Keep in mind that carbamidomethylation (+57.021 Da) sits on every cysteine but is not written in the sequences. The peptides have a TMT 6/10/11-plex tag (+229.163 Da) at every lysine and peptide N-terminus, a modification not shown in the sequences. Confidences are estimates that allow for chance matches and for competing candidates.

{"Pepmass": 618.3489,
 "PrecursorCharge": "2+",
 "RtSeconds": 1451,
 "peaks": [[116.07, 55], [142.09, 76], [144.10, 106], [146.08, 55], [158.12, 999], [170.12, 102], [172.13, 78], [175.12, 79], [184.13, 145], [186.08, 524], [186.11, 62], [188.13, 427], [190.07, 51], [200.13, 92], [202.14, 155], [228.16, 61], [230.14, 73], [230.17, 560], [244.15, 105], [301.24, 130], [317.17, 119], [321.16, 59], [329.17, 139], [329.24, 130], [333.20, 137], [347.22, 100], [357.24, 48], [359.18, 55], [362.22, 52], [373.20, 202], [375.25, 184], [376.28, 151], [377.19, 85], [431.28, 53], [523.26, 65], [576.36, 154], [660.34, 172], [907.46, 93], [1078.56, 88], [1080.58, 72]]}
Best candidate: VSEDAEK
Estimated probability: 0.85
Other contenders: something else, probability 0.15
PTMs: only the fixed ones | Molecular formula: C47[13C]8H92N10[15N]2O19 | Bonds covered: 3 of 6 | Measured neutral mass: 1234.683 Da
Assigned peaks: 230.17 (whole tag), 660.34 (b4), 576.36 (y3), 376.28 (y1), 301.24 (a1), 329.24 (b1), 907.46 (y6)

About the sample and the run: This sample is of Mus musculus origin. Sample details: strain: C57BL/6 background; material: tibialis anterior muscle; health: mixed: healthy and Duchenne muscular dystrophy models; time: 16 weeks of age; multiplexed genotypes: wild type, mdx, mdx52 (3 mice each); fraction: IEF fraction 28. The proteins had been digested by trypsin. Fragmentation was carried out by HCD, with Q Exactive as the instrument.